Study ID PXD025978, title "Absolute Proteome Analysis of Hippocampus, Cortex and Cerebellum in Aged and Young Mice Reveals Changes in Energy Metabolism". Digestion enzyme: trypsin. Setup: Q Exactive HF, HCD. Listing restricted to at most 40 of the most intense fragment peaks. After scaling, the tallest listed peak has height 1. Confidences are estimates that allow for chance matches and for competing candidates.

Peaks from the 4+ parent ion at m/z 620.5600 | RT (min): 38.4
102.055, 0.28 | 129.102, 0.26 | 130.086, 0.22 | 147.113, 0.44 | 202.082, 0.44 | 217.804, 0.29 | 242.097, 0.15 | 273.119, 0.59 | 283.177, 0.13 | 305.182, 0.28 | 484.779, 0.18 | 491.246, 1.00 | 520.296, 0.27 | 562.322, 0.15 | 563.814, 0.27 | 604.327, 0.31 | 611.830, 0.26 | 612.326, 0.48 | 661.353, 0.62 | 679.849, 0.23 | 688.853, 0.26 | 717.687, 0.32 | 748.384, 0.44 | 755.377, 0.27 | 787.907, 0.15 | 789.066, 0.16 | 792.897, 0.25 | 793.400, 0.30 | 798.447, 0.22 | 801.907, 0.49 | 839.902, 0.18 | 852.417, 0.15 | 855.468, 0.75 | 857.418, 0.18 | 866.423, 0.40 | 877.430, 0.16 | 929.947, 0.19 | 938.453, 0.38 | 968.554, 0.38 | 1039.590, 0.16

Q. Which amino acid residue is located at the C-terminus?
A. Lysine, K.

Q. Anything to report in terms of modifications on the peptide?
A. Negative.

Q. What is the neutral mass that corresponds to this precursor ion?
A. By the relation M = (m/z − 1.00728) × 4, M is 2478.211 Da.

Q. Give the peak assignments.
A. 491.246 -> y5, 661.353 -> y7, 801.907 -> b15^2+, 147.113 -> y1, 748.384 -> y8, 866.423 -> b16^2+, 938.453 -> b18^2+, 717.687 -> y20^3+, 604.327 -> y6, 793.400 -> b15-NH3^2+, 102.055 -> Imm-E, 305.182 -> y3, 755.377 -> y21^3+, 129.102 -> y1-H2O, 688.853 -> b13^2+, 792.897 -> b15-H2O^2+, 679.849 -> b13-H2O^2+, 130.086 -> y1-NH3, 929.947 -> b18-NH3^2+, 839.902 -> y16^2+, 857.418 -> b16-H2O^2+, 877.430 -> y9, 789.066 -> y22^3+

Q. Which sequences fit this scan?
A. {"GGTLQRSTSFRQGPEESGLGEGTK": "very high, 99%"}

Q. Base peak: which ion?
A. The ion y5 gives the peak at m/z 491.246; it corresponds to the last 5 residues (GEGTK), charge 1+.

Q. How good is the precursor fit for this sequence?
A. Since the calculated m/z is 620.5597, the error works out to +0.4 ppm.